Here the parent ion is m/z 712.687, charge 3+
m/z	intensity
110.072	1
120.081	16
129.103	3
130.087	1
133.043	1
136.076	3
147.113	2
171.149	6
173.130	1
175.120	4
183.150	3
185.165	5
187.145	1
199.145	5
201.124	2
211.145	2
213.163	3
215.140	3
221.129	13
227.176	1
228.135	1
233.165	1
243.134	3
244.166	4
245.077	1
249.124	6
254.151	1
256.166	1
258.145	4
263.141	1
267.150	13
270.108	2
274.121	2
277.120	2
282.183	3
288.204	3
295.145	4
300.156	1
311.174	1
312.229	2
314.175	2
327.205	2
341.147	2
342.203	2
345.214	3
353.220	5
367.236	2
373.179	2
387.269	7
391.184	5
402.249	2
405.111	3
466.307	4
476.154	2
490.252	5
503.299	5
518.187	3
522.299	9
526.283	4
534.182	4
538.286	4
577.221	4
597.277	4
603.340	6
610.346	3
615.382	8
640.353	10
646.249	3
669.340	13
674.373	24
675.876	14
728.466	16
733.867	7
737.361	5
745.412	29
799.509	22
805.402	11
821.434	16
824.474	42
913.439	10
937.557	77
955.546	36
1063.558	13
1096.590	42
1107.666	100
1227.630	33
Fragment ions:
ion	m/z
y1 +R	175.12
y2 +I	288.20
y3 +V	387.27
y5 +LD	615.38
y6 +L	728.47
y7 +A	799.51
y9 +C(cam)H	1096.59
y10 +M	1227.63
b2 +FF	295.15
y11-H2O^2+	669.34
y12-NH3^2+	733.87
a2	267.15
int. LLD	342.20
immonium H	110.07
immonium F	120.08
immonium C(cam)	133.04
Best hit: FFEGTAQQMC(cam)HALLDVIR
Estimated confidence: very high, 99%
PTMs: carbamidomethylation on C10
Elemental formula: C94H146N26O27S2
Theoretical neutral mass: 2135.0292 Da
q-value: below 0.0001
Neutral mass: 2135.039 Da
Residues whose order the peaks leave open: E3-Q8, C10-H11, L14-D15

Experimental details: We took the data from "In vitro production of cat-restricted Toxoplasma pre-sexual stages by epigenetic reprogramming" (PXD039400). Species listed for the study: Homo sapiens and Toxoplasma gondii RH. Sample conditions: strain: RH AP2XII-1 mAID / AP2XI-2 mAID; material: infected human foreskin fibroblast cells; genotype: AP2XII-1 and AP2XI-2 conditional double knockdown (auxin-inducible degron); treatment: indole-3-acetic acid (AP2 depletion); time: 48 h; medium: DMEM with 10% fetal bovine serum. Protease used: trypsin. The mass spectrometer was Q Exactive HF.